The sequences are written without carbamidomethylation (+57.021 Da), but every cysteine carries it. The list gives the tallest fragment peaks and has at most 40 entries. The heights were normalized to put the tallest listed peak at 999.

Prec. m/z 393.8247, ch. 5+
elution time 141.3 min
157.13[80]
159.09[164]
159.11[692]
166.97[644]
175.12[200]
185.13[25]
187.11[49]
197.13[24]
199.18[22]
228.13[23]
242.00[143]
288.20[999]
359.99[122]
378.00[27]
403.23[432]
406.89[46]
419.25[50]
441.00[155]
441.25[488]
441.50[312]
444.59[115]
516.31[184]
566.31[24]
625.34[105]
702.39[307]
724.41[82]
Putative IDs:
  SVQLIKDHDVKWIDLR (confidence 0.90)
Theoretical neutral mass: 1964.0843 Da
Precursor error: +1.4 ppm
Matched intensity: 55%
Bonds covered: 6 of 15
From protein: Glutamine synthetase (glnA, Q88CY3)
Precursor neutral mass: 1964.087 Da
Order taken from the database: S1-V2, Q3-K11
Annotation: imm(W) 159.09 | a2+ 159.11 | y1+ 175.12 | b2+ 187.11 | int(VQ) 228.13 | y2+ 288.20 | y3+ 403.23 | y4+ 516.31 | y5+ 702.39

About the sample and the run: The sample was obtained from Pseudomonas putida KT2440. Sample conditions: strain: PaW85 (KT2440 isogenic); material: whole cells; genotype: truA deletion; medium: M9 glucose + casamino acids; time: mid-log phase. Peptides were produced with trypsin as the protease. MS/MS acquired on LTQ Orbitrap XL.